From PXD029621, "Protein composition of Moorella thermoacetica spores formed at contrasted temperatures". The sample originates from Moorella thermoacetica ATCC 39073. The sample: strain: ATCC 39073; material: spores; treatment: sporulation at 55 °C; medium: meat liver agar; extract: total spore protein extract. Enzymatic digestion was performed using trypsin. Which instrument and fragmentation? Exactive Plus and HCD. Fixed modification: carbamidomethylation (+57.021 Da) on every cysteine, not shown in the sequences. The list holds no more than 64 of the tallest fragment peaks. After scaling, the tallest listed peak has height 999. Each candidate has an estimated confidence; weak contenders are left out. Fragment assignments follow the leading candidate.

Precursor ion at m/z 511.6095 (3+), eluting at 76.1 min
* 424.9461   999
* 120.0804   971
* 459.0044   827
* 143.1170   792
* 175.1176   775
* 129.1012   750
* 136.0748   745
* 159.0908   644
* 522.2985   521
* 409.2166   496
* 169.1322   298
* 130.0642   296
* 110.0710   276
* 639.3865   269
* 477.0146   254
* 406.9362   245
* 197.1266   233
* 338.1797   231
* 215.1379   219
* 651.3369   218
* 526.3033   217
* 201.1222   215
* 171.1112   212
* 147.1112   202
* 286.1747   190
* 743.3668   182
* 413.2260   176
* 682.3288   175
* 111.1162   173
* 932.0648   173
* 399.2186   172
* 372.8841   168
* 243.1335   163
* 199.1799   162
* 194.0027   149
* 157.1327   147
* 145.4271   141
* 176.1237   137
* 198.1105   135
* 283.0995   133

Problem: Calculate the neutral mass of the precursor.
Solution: With 1.00728 as the proton mass, (m/z − 1.00728) × 3 = 1531.807 Da.

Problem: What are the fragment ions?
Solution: 136.07 immonium Y | 143.12 a2+ | 159.09 immonium W | 171.11 b2+ | 175.12 y1+ | 338.18 y2+ | 409.22 y3+ | 522.30 y4+ | 651.34 y5+

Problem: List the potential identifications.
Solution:
- GIPVWSELELAYR: near certain